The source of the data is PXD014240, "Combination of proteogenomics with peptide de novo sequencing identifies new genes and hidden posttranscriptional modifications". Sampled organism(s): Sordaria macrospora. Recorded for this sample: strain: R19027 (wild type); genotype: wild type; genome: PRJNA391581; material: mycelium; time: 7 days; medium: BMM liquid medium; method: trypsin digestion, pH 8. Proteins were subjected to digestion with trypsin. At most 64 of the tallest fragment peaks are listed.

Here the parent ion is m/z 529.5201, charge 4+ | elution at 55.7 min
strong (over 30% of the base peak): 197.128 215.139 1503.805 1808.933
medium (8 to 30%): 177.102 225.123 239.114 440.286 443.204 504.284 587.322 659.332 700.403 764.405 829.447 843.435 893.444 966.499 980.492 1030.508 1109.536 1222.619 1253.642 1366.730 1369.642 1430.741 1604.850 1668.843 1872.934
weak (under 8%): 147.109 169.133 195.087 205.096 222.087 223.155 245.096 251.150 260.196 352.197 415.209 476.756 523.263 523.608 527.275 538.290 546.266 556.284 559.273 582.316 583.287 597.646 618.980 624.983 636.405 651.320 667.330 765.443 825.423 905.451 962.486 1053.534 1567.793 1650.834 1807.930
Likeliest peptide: EIGFTHISLSHELM[Oxidation]PM[Oxidation]IK [99%]
Mods: oxidation on M14 and oxidation on M16 | Precursor mass error: -1.3 ppm | Explained intensity: 55% | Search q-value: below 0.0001 | From protein: 5-oxoprolinase (SMACR_03136, A0A8S8ZXX1) | Position in protein: 229-246 | Organism: Sordaria macrospora
What each peak is: 1808.933 y16-CH4SO, 215.139 a2, 1503.805 y13-CH4SO, 1604.850 y14-CH4SO, 1872.934 y16, 1430.741 y12, 1668.843 y14, 504.284 y4, 1366.730 y12-CH4SO, 829.447 y7-CH4SO, 225.123 b2-H2O, 700.403 y6-CH4SO, 893.444 y7, 764.405 y6, 659.332 y11++, 440.286 y4-CH4SO, 1222.619 b11, 1030.508 y8, 587.322 y5-CH4SO, 443.204 GFTH internal, 1567.793 y13, 1650.834 y14-H2O, 651.320 y5, 352.197 THI internal, 624.983 y16+++, 527.275 y9-CH4SO++, 260.196 y2, 559.273 y9++, 1053.534 y9-CH4SO